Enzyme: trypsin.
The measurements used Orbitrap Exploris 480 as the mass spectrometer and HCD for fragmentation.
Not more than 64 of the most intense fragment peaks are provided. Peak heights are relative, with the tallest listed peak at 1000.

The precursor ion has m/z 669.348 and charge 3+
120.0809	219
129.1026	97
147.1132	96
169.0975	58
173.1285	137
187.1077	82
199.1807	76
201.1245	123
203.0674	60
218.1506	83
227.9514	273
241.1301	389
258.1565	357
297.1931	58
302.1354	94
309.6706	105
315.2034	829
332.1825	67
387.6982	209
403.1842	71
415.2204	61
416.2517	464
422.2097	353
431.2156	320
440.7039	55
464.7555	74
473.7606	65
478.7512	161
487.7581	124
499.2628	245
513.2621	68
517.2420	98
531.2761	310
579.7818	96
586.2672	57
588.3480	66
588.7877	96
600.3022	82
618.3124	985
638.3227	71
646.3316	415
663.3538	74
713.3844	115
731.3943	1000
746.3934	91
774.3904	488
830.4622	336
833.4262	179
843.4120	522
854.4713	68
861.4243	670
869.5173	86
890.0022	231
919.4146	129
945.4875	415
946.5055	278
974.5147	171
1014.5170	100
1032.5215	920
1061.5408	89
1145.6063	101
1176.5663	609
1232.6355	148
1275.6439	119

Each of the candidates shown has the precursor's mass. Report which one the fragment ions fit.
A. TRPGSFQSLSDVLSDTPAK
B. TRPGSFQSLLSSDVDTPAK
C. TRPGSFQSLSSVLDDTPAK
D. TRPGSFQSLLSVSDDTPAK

Option A.

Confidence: secure, 99%
Annotation:
mz,ion
120.0809,imm. F
129.1026,y1-H2O
147.1132,y1
169.0975,internal-PA
201.1245,y2-NH3
203.0674,internal-SD
218.1506,y2
241.1301,b2-NH3
258.1565,b2
297.1931,y3-H2O
302.1354,internal-SDV
315.2034,y3
387.6982,b7++
403.1842,internal-SLSD
415.2204,internal-LSDV
416.2517,y4
422.2097,b8-H2O++
431.2156,b8++
478.7512,b9-H2O++
487.7581,b9++
499.2628,b5
517.2420,internal-PGSFQ
531.2761,y5
579.7818,b11-H2O++
588.7877,b11++
600.3022,y6-H2O
618.3124,y6
638.3227,b12++
646.3316,b6
713.3844,y7-H2O
731.3943,y7
746.3934,a7
774.3904,b7
830.4622,y8
833.4262,a8
843.4120,b8-H2O
861.4243,b8
945.4875,y9
974.5147,b9
1014.5170,y10-H2O
1032.5215,y10
1061.5408,b10
1145.6063,y11
1176.5663,b11
1232.6355,y12
1275.6439,b12